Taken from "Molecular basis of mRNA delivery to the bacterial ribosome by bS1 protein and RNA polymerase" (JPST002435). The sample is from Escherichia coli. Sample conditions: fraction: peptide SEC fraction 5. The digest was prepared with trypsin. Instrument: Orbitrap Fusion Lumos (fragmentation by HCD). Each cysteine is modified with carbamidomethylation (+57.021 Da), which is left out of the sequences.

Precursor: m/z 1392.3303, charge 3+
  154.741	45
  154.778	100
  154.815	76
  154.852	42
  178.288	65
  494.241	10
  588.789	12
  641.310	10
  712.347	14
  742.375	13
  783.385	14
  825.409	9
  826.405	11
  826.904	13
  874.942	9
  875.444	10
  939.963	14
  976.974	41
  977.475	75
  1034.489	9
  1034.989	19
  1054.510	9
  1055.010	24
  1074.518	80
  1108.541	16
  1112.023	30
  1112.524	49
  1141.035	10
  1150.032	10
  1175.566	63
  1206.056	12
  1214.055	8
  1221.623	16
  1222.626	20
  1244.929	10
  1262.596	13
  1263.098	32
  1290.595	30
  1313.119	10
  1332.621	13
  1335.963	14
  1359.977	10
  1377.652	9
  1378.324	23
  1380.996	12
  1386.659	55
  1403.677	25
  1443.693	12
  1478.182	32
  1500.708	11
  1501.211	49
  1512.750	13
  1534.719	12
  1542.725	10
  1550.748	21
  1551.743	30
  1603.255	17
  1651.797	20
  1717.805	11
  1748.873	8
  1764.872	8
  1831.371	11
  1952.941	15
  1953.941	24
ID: VASGEAGGITQHIGAYHVETEN(deam)GMITFLDTPGHAAFTSMR
Est. probability: 0.99
PTMs: deamidation on N22; Molecular formula: C181H276N50O60S2; Share of listed intensity explained: 59%; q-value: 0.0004; From protein: Translation initiation factor IF-2 (infB, P0A706); Order not shown by the fragments: V1-I9, T10-H12, G14-Y16, E19-E21, G23-M24, P31-H33, T37-R40
Assigned peaks: y10+ (1074.518), y18++ 13C (977.475), y11+ (1175.566), b27++ (1386.659), b22++ 13C (1112.524), y18++ (976.974), b25++ 13C (1263.098), b22++ (1112.023), y12+ (1290.595), y14+ 13C (1551.743), y13+ (1403.677), y18+ 13C (1953.941), y14+ (1550.748), y15+ (1651.797), b13+ 13C (1222.626), y19++ 13C (1034.989), b13+ (1221.623), b12+ (1108.541), y18+ (1952.941), y7+ (783.385), y6+ (712.347), b9+ (742.375), b16+ (1512.750), y15++ 13C (826.904), b25++ (1262.596), b24++ (1206.056), y15++ (826.405), b29++ (1500.708), b18++ 13C (875.444), y4+ (494.241), b30-NH3++ (1542.725), b26++ (1313.119), y5+ (641.310), y19++ (1034.489), b27-H2O++ (1377.652), b17++ (825.409), b18++ (874.942), b21++ (1054.510), b18+ (1748.873), y22++ (1214.055), y16+ (1764.872)